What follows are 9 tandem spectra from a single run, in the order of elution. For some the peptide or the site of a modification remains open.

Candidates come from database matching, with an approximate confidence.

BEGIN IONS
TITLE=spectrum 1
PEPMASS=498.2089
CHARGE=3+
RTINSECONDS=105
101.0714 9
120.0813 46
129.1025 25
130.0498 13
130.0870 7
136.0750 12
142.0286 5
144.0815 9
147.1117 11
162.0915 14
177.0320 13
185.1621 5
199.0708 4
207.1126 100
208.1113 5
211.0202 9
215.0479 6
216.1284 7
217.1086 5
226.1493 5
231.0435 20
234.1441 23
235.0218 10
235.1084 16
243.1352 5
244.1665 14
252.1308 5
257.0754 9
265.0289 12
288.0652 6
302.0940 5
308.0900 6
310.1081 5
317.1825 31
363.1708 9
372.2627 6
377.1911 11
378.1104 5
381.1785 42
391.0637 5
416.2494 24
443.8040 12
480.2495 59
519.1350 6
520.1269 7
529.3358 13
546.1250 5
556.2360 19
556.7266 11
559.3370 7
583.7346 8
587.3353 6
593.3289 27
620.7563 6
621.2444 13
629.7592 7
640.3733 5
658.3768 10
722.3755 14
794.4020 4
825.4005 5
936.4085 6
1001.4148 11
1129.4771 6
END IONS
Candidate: SFQC(gsh)ELVM(ox)SK
P(correct): 0.90
Mods: glutathionylation on C4 and oxidation on M8 | Theoretical neutral mass: 1491.6044 Da | Share of listed intensity explained: 60% | Cleavages seen: 8 of 9 | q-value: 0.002
Interpreted peaks:
ion	m/z
Q immonium	101.0714
F immonium	120.0813
y1-H2O	129.1025
y1-NH3	130.0870
y1	147.1117
a2	207.1126
y2	234.1441
b2	235.1084
internal EL	243.1352
y3-CH4SO	317.1825
b3	363.1708
y3	381.1785
y4-CH4SO	416.2494
y4	480.2495
y5-CH4SO	529.3358
y7-H2O^2+	556.7266
y5	593.3289
y8-H2O^2+	620.7563
y8-NH3^2+	621.2444
y8^2+	629.7592
y6-CH4SO	658.3768
y6	722.3755

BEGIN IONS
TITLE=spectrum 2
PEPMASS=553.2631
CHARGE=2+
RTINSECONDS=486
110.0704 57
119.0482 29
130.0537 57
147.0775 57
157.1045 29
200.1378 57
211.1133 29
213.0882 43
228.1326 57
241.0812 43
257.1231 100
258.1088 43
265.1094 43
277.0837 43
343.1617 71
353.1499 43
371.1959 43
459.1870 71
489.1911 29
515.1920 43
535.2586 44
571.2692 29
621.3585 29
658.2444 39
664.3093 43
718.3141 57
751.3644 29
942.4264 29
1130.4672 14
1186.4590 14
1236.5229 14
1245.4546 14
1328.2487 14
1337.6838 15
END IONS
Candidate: NLDVEM(ox)IQQ
P(correct): 0.99
Mods: oxidation on M6 | Theoretical neutral mass: 1104.5121 Da | Share of listed intensity explained: 41% | Cleavages seen: 6 of 8 | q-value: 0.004 | Specificity: one end was not made by the enzyme
Interpreted peaks:
ion	m/z
y1	147.0775
a2	200.1378
b2-NH3	211.1133
b2	228.1326
y2-NH3	258.1088
b3	343.1617
y3-NH3	371.1959
y4	535.2586
b5	571.2692
y5	664.3093
b6	718.3141
b8-NH3	942.4264

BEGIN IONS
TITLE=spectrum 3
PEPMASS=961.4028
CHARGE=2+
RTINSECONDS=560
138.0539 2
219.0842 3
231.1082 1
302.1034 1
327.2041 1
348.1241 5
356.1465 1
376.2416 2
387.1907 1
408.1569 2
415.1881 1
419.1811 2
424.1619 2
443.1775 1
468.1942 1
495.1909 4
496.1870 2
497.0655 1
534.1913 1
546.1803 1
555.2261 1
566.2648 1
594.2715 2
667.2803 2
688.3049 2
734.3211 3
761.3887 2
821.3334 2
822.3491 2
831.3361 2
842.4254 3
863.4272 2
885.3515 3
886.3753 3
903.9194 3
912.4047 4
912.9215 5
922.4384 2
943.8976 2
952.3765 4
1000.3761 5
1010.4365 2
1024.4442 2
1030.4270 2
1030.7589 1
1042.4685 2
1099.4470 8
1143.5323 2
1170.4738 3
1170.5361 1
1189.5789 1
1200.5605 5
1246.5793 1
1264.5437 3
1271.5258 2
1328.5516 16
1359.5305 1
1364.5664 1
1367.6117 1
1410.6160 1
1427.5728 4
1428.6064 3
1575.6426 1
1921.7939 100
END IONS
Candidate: AM(ox)EFVGTAVDAM(diox)TMEDR
P(correct): 0.55
Other candidates: AM(ox)EFVGTAVDAMTM(diox)EDR 0.30
Positional isomers that this scan does not fully resolve.
Interpreted peaks (best match):
ion	m/z
b3	348.1241
internal TAVD	387.1907
b4	495.1909
b7-H2O	734.3211
y7	885.3515
b9	922.4384
y8	1000.3761
y9	1099.4470
y10	1170.4738
b12	1271.5258
y12	1328.5516

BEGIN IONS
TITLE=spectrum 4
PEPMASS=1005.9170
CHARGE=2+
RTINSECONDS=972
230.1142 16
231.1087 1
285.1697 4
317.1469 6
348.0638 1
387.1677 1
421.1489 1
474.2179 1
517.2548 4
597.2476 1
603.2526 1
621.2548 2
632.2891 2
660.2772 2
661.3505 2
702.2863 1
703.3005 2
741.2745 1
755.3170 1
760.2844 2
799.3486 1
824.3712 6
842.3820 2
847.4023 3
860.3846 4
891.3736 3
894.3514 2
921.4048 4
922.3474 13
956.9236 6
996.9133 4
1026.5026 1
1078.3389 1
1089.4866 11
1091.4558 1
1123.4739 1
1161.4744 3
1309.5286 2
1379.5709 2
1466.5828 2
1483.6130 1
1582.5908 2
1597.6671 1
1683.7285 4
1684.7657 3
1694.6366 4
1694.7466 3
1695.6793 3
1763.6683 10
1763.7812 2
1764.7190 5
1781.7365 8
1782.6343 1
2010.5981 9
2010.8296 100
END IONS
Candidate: RQS(ph)YSGYPAAM(ox)ASDLSPN
P(correct): 0.85
Other candidates: RQSYS(ph)GYPAAM(ox)ASDLSPN 0.15
Positional isomers that this scan does not fully resolve.
Mods: phosphorylation on S3 and oxidation on M11 | Theoretical neutral mass: 2009.8190 Da | Share of listed intensity explained: 74% | Cleavages seen: 8 of 17 | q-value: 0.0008 | Specificity: one end was not made by the enzyme
Interpreted peaks (best match):
ion	m/z
y2	230.1142
b2	285.1697
y3	317.1469
b4-H3PO4	517.2548
y6	632.2891
b6-H2O	741.2745
b7-H3PO4	824.3712
b16-H3PO4^2+	842.3820
b16^2+	891.3736
a7	894.3514
y9	921.4048
b7	922.3474
prec-H3PO4^2+	956.9236
prec-H2O^2+	996.9133
y11	1089.4866
b10	1161.4744
b12	1379.5709
b13	1466.5828
b14-H3PO4	1483.6130
b16-H3PO4	1683.7285
b16-NH3	1764.7190
b16	1781.7365
prec	2010.8296

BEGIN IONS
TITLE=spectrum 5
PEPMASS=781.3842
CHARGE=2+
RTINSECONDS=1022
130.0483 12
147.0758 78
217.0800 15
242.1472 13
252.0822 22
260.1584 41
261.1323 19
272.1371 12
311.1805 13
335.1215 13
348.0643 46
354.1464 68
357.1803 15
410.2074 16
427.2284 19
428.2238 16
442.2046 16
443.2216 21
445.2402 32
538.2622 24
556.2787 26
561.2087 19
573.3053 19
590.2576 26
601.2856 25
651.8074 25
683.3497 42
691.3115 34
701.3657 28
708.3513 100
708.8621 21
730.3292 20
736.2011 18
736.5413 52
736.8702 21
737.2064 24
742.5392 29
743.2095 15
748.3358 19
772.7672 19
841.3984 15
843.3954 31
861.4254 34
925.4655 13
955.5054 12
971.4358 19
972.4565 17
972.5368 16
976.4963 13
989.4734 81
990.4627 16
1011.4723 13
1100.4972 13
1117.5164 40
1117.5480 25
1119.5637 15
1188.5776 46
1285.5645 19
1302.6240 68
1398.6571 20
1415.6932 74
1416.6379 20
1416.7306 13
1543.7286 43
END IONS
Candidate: AGISNM(ox)TGLQGAANIQ
P(correct): 0.99
Mods: oxidation on M6 | Theoretical neutral mass: 1560.7566 Da | Share of listed intensity explained: 49% | Cleavages seen: 11 of 15 | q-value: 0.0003 | Specificity: one end was not made by the enzyme
Interpreted peaks:
ion	m/z
y1-NH3	130.0483
y1	147.0758
b3	242.1472
y2	260.1584
y3-NH3	357.1803
y4-H2O	427.2284
b5	443.2216
y4	445.2402
y6-NH3	556.2787
y6	573.3053
b6	590.2576
b7	691.3115
y7	701.3657
b8-H2O	730.3292
b8	748.3358
b9-H2O	843.3954
b9	861.4254
b10-NH3	972.4565
b10	989.4734
b12-NH3	1100.4972
b12	1117.5164
y11	1119.5637
b13	1188.5776
b14-NH3	1285.5645
b14	1302.6240
b15-NH3	1398.6571
b15	1415.6932

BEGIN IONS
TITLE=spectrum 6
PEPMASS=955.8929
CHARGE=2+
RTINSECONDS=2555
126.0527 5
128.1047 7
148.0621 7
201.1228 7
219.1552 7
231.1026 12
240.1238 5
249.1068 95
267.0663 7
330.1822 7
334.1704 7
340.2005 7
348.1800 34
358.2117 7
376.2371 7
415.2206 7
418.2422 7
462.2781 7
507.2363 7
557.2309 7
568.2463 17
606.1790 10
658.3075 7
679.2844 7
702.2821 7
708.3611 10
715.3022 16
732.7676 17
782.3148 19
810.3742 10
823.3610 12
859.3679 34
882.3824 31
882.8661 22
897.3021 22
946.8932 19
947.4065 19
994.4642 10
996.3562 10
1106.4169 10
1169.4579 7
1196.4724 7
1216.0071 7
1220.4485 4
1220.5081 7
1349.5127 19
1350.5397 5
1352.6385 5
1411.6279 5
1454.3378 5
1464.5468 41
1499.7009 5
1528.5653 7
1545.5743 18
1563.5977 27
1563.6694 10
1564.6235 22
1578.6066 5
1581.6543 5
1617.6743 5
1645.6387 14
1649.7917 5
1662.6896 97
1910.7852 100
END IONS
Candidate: VFSSM(ox)FGSSC(cam)NEDVVTE
P(correct): 0.99
Mods: oxidation on M5 and carbamidomethylation on C10 | Theoretical neutral mass: 1909.7710 Da | Share of listed intensity explained: 58% | Cleavages seen: 11 of 16 | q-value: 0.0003 | Specificity: one end was not made by the enzyme
Interpreted peaks:
ion	m/z
y1	148.0621
internal VT	201.1228
y2	249.1068
b3	334.1704
y3	348.1800
internal DVVT	415.2206
b5	568.2463
b6	715.3022
b8	859.3679
prec-H2O^2+	946.8932
b10	1106.4169
y11	1196.4724
b11	1220.4485
b12	1349.5127
b13	1464.5468
b14-H2O	1545.5743
b14	1563.5977
b15-NH3	1645.6387
b15	1662.6896
prec	1910.7852

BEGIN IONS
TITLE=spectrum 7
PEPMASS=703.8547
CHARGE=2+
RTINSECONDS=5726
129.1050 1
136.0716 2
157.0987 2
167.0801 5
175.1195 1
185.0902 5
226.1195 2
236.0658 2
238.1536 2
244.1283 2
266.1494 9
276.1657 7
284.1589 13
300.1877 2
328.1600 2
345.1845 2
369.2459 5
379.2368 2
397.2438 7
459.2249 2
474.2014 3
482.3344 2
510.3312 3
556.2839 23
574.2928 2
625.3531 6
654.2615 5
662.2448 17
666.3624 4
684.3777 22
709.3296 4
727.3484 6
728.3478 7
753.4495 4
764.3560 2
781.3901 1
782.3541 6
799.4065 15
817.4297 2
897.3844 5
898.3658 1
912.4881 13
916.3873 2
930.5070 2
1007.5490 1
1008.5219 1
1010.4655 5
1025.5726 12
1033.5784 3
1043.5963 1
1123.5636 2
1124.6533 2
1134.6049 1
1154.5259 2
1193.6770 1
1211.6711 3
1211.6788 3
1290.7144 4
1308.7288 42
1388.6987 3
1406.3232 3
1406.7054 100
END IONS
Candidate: PSVLLDKPNS(ph)TR
P(correct): 0.98
Mods: phosphorylation on S10 | Theoretical neutral mass: 1405.6966 Da | Share of listed intensity explained: 69% | Cleavages seen: 8 of 11 | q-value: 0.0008 | Specificity: one end was not made by the enzyme
Interpreted peaks:
ion	m/z
a2	157.0987
b2-H2O	167.0801
y1	175.1195
b2	185.0902
internal DK	244.1283
b3-H2O	266.1494
y2	276.1657
b3	284.1589
y3-H3PO4	345.1845
b4-H2O	379.2368
b4	397.2438
y4-H3PO4	459.2249
a5	482.3344
b5	510.3312
y5-H3PO4	556.2839
b6	625.3531
y5	654.2615
y6-H3PO4	684.3777
b7	753.4495
y6-H2O	764.3560
y6	782.3541
y7-H3PO4	799.4065
y7	897.3844
y8-H3PO4	912.4881
y8	1010.4655
y9-H3PO4	1025.5726
b10-H3PO4	1033.5784
y9	1123.5636
y10-H3PO4	1124.6533
b11-H3PO4	1134.6049
y11-H3PO4	1211.6711
prec	1406.7054

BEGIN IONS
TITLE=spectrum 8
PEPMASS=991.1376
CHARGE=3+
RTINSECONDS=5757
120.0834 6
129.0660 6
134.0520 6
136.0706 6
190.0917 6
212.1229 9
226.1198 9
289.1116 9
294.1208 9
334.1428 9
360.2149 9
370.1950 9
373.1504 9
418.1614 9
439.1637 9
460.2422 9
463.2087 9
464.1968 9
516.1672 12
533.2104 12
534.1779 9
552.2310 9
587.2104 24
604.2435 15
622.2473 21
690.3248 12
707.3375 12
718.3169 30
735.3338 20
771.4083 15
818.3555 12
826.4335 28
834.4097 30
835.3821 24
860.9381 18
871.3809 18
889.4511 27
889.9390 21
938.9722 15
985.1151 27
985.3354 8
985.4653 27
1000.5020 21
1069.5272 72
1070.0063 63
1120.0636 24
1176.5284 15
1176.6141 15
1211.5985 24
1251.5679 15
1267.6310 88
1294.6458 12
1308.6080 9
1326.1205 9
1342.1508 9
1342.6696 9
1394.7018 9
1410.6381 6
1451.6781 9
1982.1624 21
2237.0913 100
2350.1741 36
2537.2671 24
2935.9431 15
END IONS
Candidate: SNSFDAIVC(cam)TVGGGTTHPEVDKDGPINLA
P(correct): 0.90
Mods: carbamidomethylation on C9 | Theoretical neutral mass: 2970.4029 Da | Share of listed intensity explained: 49% | Cleavages seen: 9 of 28 | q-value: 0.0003 | Specificity: one end was not made by the enzyme
Interpreted peaks:
ion	m/z
F immonium	120.0834
b3	289.1116
internal FDA	334.1428
b5-NH3	534.1779
b6-H2O	604.2435
b6	622.2473
a7	707.3375
b7-NH3	718.3169
b7	735.3338
b8	834.4097
y17^2+	860.9381
y18^2+	889.4511
y19^2+	938.9722
prec-NH3^3+	985.4653
y21^2+	1069.5272
b11-H2O	1176.5284
b12	1251.5679
y12	1267.6310
b13	1308.6080
y26^2+	1342.1508
y22	2237.0913
y23	2350.1741

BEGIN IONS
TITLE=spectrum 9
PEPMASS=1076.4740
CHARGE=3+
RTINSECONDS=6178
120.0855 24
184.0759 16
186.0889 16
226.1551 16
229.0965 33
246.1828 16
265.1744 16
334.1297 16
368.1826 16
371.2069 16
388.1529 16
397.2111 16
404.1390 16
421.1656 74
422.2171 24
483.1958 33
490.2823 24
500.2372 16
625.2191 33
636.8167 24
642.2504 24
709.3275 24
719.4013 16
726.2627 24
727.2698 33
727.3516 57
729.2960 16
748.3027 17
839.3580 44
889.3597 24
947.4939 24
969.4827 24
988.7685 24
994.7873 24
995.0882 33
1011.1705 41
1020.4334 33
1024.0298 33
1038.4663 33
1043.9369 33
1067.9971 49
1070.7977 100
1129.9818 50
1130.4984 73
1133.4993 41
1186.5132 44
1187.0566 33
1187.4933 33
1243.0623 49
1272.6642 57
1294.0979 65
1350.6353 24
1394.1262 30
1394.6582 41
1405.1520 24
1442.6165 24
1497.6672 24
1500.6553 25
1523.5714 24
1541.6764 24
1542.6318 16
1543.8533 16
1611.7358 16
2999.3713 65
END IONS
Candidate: GGNPDSNTLISDTTTVIC(gsh)LDDYHSLDR
P(correct): 0.35
Interpreted peaks:
ion	m/z
b3	229.0965
b7-NH3	625.2191
b7	642.2504
b8-NH3	726.2627
b9-NH3	839.3580
b10	969.4827
y8	1020.4334
b11-H2O	1038.4663
prec-NH3^3+	1070.7977
y17^2+	1129.9818
y18^2+	1186.5132
y19^2+	1243.0623
y21^2+	1350.6353
y22^2+	1394.1262
y23-H2O^2+	1442.6165
y10-H2O	1523.5714
y24	2999.3713

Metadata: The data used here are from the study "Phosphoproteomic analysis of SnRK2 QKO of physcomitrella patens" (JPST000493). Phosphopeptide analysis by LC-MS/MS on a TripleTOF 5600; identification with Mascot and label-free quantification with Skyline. Conditions of this sample: organism: Physcomitrella patens. The protease here was trypsin. Run on TripleTOF 5600.